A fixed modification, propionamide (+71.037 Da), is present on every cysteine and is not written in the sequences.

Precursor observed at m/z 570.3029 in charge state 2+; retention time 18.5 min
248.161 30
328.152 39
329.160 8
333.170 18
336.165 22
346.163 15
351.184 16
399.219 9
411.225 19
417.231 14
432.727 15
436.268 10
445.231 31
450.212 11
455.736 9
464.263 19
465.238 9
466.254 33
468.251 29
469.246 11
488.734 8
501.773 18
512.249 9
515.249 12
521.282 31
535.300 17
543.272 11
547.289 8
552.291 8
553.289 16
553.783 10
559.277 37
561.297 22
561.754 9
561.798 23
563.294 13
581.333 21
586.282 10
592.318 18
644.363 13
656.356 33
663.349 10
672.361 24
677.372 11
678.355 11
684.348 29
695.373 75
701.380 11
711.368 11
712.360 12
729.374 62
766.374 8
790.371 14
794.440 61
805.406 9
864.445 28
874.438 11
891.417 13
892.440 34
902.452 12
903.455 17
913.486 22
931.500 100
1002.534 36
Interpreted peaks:
931.500: y(8)+
695.373: y(6)+
729.374: b(7)+
794.440: y(7)+
328.152: b(3)-H2O+
559.277: b(5)+
1002.534: y(9)+
892.440: b(8)+
466.254: y(8)++
445.231: b(4)+
248.161: y(2)+
468.251: y(4)+
864.445: a(8)+
672.361: b(6)+
561.798: precursor-H2O++ 13C
913.486: y(8)-H2O+
561.297: precursor-H2O++
581.333: y(5)+
411.225: y(3)+
464.263: int HVNL
501.773: y(9)++
346.163: b(3)+
644.363: a(6)+
712.360: b(7)-NH3+
677.372: y(6)-H2O+
874.438: b(8)-H2O+
711.368: b(7)-H2O+
678.355: y(6)-NH3+
488.734: b(9)-NH3++
Top hit: HAHVNLGYTK
Certainty: high, 99%
Mods: none | Monoisotopic mass: 1138.5883 Da | Precursor mass error: +2.5 ppm | Bond coverage: 8 of 9 | Source protein: Protein NipSnap homolog 3A (NIPSNAP3A, Q9UFN0) | Neutral mass: 1138.591 Da | Specificity: one end was not made by the enzyme | Order not fixed by the main ion series: T9-K10

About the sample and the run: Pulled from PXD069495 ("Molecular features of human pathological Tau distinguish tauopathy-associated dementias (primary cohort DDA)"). Organism: Homo sapiens. Experimental condition: material: cerebral cortex; clinical group: Alzheimer disease; extract: sarkosyl-insoluble fraction. The protease here was trypsin. The mass spectrometer used for acquisition was timsTOF Pro.